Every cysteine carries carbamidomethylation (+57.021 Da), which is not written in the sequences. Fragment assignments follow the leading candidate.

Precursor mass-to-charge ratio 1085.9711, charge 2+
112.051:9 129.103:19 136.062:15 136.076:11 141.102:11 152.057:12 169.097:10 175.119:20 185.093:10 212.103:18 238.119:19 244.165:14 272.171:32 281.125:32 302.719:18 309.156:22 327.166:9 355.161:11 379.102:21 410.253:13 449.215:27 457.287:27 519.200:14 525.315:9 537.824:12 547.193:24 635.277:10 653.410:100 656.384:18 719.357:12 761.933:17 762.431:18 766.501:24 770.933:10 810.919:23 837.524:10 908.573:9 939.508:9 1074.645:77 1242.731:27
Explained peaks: none
Hits: no confident match

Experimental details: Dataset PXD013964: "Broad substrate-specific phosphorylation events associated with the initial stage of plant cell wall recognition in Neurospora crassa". Sample: Neurospora crassa. Conditions of this sample: strain: FGSC 2489; genotype: wild type; medium: Vogel's salts, pre-grown on 2% sucrose; treatment: cellobiose; dose: 0.5%; time: 2 minute; extract: IMAC phosphopeptide enrichment. Spectra from Q Exactive.